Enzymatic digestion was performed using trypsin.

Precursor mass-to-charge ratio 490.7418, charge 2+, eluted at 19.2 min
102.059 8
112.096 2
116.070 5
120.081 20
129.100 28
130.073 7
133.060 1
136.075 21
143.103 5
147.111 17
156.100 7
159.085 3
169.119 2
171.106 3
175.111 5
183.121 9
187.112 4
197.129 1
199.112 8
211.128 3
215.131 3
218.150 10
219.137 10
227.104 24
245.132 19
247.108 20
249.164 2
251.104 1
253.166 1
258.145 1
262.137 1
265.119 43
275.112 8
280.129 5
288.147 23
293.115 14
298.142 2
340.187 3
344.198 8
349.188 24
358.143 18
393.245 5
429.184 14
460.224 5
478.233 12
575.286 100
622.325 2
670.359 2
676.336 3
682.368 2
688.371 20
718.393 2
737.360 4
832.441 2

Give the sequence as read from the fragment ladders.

The precursor ion at m/z 490.7418 carries charge 2+, so its neutral mass is 979.469 Da.

Here is the y series, read from the C-terminus and starting from water plus a proton (19.018):
y1 147.111: +128.093 = K
y2 218.150: +71.039 = A
y3 349.188: +131.038 = M
y4 478.233: +129.045 = E
y5 575.286: +97.053 = P
y6 688.371: +113.085 = L/I
Difference between MH+ and the last y ion: 292.11 = a gap (could be E + Y, in either order)

Sequence with mass gaps: <gap 292.11>LPEMAK. L = Leu or Ile.

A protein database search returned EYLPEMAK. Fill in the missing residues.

EY accounts for the 292.11 gap (calc. 292.106).
The whole peptide comes to 979.468 Da, against 979.469 measured.

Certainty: high
Peak labels: 575.286 is y5, 265.119 is a2, 349.188 is y3, 227.104 is int PE, 288.147 is y5(2+), 136.075 is imm(Y), 688.371 is y6, 358.143 is int PEM, 147.111 is y1, 293.115 is b2, 478.233 is y4, 218.150 is y2, 460.224 is y4-H2O, 340.187 is int LPE, 670.359 is y6-H2O